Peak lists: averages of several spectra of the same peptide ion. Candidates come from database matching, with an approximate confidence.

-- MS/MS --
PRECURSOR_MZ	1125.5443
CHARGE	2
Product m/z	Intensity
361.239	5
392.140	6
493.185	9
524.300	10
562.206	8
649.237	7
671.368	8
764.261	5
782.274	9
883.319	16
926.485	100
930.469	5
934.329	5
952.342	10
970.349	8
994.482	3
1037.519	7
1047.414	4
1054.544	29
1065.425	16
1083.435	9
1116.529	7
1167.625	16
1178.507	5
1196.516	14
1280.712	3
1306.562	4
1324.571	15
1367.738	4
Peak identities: y3+ = 361.239, b3+ = 392.140, b4+ = 493.185, y4+ = 524.300, b5-H2O+ = 562.206, b6-H2O+ = 649.237, y5+ = 671.368, b7-H2O+ = 764.261, b7+ = 782.274, b8+ = 883.319, y8+ = 926.485, b9-H2O+ = 952.342, b9+ = 970.349, y18++ = 994.482, y9-NH3+ = 1037.519, y9+ = 1054.544, b10-H2O+ = 1065.425, b10+ = 1083.435, precursor-H2O++ = 1116.529, y10+ = 1167.625, b11-H2O+ = 1178.507, b11+ = 1196.516, y11+ = 1280.712, b12-H2O+ = 1306.562, b12+ = 1324.571, y12+ = 1367.738
Sequence: DFETSSDTSLLQPGTFYLTK, probability 99%
Chemical formula: C101H152N22O36
Intensity explained: 96%
Bond coverage: 12 of 19

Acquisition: The sample was taken from Zea mays. Tandem mass spectra were obtained by CID.